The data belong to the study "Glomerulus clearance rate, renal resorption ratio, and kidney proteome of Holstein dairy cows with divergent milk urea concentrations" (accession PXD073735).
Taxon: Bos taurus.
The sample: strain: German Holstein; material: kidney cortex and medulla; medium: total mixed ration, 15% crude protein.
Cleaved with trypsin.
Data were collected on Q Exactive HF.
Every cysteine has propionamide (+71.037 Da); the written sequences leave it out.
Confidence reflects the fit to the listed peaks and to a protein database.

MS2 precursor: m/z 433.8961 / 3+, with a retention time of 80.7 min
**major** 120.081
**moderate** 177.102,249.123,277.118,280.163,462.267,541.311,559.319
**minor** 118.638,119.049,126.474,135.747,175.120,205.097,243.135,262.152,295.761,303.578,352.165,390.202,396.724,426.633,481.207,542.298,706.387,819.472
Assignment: GFFELFPSLSR
Confidence in the match: near certain, 99%
PTMs: none
Chemical formula: C63H90N14O16
Calculated monoisotopic mass: 1298.6659 Da
Precursor mass error: +0.4 ppm
Explained intensity: 92%
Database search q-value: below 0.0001
From protein: Aspartyl aminopeptidase (DNPEP, Q2HJH1)
Species: Bos taurus
Measured neutral mass: 1298.666 Da
Residues whose order the peaks leave open: G1-F2, S8-L9
Peaks accounted for: 175.120 -> y1, 262.152 -> y2, 462.267 -> y4, 559.319 -> y5, 280.163 -> y5^2+, 706.387 -> y6, 819.472 -> y7, 205.097 -> b2, 352.165 -> b3, 481.207 -> b4, 541.311 -> y5-H2O, 542.298 -> y5-NH3, 177.102 -> a2, 243.135 -> int EL, 249.123 -> int FE-CO, 277.118 -> int FE, 390.202 -> int FEL, 120.081 -> imm F